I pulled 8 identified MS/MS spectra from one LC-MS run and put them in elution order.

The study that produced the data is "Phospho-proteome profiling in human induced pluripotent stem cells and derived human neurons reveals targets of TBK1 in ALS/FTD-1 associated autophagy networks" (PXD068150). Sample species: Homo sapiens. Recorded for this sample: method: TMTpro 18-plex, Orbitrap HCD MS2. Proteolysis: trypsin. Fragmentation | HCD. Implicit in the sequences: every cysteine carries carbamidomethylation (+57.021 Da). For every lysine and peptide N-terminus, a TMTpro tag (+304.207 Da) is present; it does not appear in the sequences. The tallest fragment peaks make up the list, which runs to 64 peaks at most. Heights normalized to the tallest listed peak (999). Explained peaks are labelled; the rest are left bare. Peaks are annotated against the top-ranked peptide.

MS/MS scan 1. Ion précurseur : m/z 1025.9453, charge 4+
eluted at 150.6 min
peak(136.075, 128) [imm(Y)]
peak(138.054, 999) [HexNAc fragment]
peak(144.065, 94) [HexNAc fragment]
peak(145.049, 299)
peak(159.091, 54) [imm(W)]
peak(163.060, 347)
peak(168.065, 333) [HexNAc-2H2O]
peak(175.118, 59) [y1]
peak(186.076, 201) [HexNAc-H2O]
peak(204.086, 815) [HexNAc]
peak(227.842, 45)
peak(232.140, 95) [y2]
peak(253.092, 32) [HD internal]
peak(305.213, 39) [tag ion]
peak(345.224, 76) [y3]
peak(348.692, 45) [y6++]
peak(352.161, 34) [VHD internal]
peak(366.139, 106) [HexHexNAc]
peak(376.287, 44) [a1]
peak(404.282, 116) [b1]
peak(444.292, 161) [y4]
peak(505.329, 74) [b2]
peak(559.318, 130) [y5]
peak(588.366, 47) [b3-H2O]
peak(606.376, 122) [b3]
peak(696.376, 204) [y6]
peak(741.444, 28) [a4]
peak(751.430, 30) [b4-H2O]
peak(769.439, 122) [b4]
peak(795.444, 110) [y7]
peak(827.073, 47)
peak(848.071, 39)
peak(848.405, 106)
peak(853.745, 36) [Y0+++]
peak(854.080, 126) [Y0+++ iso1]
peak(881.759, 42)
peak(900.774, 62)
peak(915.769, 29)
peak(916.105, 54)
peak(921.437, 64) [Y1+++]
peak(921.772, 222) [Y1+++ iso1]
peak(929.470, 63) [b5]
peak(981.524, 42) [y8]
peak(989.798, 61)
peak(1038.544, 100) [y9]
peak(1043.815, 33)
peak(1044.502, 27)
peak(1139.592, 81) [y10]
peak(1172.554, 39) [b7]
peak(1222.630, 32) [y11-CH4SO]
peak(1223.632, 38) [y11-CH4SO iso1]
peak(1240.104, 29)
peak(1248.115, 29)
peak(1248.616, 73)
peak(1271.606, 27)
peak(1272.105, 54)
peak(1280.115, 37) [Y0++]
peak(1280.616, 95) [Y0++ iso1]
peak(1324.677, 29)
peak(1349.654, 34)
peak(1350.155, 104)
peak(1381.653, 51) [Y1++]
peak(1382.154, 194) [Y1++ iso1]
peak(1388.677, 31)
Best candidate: VTTYCN[Glycan:HexNAc2Hex7]ETM[Oxidation]TGWVHDVLGR as its M+1 isotope
Probability correct: 0.90

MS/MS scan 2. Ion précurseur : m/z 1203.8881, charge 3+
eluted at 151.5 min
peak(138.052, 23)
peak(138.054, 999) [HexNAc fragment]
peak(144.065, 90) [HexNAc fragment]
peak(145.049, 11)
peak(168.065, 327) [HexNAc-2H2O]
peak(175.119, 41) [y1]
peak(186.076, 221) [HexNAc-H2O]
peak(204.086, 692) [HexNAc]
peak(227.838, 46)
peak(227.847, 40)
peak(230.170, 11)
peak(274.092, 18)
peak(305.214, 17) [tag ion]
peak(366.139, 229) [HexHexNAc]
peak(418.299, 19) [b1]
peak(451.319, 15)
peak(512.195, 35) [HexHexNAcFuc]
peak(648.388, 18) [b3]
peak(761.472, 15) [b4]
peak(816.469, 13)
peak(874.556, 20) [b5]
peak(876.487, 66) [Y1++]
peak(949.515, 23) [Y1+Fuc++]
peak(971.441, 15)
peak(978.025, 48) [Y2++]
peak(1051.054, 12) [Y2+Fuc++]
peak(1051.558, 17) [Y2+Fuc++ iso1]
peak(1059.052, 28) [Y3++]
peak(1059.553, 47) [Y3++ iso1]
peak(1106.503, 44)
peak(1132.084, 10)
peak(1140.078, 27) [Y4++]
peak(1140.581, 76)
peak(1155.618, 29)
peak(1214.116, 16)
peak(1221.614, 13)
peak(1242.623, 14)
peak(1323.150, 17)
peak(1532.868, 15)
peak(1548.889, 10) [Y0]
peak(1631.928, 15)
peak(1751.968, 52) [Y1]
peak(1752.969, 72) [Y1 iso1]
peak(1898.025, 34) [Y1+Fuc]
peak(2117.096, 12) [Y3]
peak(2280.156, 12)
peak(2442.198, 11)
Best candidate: IETILLNGTDR plus an N-glycan near 2061 Da; its composition is open
Probability correct: 0.90

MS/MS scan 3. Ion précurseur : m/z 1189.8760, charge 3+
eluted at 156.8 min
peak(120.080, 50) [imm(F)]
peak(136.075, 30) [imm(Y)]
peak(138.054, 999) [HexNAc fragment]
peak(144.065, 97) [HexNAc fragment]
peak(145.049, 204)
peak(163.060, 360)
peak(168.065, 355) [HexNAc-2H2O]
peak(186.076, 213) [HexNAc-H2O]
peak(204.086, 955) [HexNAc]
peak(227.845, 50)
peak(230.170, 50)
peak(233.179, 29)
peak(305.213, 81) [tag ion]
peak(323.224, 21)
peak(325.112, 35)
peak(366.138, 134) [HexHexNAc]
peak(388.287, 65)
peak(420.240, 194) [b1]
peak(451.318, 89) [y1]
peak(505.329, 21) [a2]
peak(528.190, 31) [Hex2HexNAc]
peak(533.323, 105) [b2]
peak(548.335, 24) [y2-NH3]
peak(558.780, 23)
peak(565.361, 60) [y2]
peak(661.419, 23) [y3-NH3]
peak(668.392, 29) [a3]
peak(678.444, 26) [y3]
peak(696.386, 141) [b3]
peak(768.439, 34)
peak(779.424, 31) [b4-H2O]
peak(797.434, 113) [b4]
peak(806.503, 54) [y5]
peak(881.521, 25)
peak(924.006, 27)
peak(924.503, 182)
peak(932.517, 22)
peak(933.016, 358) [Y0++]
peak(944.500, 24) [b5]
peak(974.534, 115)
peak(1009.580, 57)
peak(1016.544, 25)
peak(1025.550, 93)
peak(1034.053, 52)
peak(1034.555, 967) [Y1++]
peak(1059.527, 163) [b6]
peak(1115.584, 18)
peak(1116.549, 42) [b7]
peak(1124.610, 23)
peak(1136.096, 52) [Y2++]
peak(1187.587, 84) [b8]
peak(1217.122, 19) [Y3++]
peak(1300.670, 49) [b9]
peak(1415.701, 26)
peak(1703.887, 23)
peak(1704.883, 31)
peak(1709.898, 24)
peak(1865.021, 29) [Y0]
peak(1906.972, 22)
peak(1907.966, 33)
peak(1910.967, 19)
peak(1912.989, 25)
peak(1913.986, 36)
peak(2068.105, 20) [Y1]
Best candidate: DIYTFDGALN[Glycan:HexNAc2Hex8]K
Probability correct: 0.90

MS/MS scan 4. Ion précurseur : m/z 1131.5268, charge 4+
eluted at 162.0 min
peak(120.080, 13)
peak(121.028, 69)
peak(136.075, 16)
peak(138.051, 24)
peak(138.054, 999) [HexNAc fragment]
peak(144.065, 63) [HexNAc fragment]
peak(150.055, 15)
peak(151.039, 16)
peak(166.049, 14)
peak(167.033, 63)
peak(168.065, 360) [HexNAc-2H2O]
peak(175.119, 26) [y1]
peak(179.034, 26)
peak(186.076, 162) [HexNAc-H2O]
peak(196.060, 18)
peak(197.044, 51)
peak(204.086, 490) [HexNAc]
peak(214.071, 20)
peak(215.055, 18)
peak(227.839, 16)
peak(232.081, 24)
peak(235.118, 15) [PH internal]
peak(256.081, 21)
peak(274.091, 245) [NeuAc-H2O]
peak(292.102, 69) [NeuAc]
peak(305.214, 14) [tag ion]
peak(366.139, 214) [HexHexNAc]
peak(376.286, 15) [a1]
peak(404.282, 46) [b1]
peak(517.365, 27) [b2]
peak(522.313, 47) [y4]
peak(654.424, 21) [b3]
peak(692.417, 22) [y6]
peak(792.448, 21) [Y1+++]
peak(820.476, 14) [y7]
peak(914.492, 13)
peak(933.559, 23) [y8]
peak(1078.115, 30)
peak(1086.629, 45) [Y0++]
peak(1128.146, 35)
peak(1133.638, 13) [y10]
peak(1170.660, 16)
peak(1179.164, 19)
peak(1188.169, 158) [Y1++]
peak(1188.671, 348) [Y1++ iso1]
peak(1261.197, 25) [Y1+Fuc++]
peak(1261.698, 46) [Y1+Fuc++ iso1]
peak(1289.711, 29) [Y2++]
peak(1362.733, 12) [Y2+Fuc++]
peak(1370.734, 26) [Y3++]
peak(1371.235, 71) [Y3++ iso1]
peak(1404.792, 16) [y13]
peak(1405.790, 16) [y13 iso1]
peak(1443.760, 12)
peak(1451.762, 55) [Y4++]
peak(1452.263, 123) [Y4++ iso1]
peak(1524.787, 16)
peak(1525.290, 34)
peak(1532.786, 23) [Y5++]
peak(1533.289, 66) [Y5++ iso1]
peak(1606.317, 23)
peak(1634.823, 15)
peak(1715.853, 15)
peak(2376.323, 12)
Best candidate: VLHN[Glycan:HexNAc4Hex5Fuc1NeuAc2]GTLAELQGLPHIR
Probability correct: 0.90

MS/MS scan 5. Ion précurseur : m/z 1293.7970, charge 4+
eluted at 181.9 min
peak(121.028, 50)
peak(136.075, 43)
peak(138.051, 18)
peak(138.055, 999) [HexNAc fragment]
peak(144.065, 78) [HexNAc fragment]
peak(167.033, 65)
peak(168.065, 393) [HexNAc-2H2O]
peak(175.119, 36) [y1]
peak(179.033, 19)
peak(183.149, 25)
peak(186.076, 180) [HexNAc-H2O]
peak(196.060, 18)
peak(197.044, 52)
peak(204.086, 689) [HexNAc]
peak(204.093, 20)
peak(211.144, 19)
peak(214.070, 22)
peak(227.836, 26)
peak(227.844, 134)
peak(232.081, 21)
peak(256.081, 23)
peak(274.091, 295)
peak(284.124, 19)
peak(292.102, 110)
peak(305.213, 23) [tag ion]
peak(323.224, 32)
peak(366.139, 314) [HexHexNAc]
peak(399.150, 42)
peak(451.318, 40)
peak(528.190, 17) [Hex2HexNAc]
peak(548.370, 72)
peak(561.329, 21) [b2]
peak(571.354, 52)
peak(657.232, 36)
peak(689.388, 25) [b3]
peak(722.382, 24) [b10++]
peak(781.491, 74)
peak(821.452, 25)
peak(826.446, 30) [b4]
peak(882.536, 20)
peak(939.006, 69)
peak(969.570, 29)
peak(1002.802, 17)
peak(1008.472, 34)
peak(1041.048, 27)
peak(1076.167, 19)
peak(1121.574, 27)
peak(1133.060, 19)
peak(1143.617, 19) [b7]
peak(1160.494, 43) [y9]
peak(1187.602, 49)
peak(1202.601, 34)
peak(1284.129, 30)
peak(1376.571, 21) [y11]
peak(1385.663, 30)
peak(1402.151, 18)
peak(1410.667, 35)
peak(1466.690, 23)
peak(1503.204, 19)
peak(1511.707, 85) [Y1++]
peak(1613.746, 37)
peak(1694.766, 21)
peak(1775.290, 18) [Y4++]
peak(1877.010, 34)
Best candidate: QQQHLFGSNVTDCSGNFCLFR plus an N-glycan near 2353 Da; its composition is open
Probability correct: 0.90

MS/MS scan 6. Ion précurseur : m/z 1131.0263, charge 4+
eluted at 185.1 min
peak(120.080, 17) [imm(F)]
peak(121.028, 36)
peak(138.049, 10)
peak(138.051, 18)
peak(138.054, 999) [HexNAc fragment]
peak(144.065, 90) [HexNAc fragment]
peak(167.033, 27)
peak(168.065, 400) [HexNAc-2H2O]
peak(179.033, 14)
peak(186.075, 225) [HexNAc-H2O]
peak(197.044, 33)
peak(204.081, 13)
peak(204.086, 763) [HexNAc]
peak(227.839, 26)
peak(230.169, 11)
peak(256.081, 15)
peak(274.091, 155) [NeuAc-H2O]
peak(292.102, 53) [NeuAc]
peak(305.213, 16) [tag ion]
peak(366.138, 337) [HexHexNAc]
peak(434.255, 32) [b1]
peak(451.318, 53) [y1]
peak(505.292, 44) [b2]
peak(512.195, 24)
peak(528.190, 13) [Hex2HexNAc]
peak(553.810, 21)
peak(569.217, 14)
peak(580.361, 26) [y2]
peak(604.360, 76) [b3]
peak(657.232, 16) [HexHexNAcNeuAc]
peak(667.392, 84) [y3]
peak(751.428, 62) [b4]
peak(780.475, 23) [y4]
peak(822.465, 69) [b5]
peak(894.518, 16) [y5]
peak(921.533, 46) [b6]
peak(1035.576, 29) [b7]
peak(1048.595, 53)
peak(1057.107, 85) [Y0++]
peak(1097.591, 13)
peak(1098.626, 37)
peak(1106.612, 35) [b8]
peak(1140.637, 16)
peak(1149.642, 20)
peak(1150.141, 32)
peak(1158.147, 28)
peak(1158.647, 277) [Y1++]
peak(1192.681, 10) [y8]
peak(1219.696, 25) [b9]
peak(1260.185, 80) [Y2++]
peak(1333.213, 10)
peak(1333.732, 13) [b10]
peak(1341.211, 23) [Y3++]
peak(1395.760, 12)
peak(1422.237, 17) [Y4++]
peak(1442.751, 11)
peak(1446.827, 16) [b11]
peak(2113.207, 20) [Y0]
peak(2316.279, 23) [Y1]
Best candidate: EAVFAVNALNISEK with an N-glycan of about 2408 Da, composition not settled
Probability correct: 0.90

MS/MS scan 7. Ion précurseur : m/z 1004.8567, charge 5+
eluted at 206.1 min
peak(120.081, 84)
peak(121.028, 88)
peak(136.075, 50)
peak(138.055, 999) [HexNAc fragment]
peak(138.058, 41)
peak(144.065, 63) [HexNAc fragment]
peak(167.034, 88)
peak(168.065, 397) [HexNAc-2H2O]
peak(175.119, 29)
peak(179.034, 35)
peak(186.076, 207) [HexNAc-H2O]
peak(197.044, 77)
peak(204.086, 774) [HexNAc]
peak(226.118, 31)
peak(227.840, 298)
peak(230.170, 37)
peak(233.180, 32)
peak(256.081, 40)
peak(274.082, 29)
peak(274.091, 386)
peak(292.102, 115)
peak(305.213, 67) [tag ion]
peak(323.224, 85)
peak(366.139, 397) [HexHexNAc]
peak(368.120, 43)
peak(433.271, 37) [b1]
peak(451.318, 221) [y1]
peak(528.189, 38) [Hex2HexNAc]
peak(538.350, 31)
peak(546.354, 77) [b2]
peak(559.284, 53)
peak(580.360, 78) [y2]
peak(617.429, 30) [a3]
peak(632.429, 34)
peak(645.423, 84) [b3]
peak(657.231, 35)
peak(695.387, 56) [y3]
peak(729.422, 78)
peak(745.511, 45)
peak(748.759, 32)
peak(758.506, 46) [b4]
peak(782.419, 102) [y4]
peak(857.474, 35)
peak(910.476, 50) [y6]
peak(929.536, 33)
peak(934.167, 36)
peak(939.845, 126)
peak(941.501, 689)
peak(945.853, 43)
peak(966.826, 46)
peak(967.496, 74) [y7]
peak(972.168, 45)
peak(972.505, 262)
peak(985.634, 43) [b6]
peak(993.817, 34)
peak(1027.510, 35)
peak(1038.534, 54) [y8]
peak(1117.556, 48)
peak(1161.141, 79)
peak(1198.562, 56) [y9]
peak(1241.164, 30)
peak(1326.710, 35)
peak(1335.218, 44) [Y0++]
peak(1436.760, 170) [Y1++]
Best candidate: QLVLNLTGNTLCAGGASDEK carrying about 2351 Da of N-glycan of unsettled composition
Probability correct: 0.90

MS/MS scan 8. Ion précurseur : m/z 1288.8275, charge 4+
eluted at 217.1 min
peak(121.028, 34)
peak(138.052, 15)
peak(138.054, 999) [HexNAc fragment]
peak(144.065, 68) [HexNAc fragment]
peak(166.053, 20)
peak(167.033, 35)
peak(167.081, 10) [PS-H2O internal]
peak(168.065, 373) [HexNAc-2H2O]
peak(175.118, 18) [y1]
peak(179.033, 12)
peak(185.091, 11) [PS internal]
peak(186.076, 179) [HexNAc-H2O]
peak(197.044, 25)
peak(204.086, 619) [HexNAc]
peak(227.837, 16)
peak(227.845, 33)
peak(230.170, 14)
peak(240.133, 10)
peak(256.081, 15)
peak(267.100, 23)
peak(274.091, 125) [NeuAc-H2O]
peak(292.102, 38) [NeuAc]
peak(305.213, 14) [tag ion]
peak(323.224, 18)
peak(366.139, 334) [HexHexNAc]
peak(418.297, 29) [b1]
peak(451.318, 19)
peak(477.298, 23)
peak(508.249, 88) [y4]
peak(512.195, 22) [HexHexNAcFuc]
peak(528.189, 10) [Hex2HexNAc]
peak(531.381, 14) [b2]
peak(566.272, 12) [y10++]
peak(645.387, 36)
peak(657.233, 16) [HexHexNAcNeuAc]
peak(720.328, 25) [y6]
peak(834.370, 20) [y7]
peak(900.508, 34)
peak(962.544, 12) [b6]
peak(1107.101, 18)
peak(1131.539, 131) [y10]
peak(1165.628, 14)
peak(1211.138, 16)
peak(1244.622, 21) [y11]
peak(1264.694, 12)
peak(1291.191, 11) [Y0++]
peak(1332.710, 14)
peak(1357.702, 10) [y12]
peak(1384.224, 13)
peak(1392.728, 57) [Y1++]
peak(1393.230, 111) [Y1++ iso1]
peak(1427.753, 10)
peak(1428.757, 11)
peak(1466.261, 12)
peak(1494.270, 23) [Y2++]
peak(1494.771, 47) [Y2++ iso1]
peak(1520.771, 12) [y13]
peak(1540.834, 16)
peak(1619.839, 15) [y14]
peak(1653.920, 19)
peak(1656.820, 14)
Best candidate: LLNTTDVYLLPSLNPDGFER carrying about 2571 Da of N-glycan of unsettled composition
Probability correct: 0.90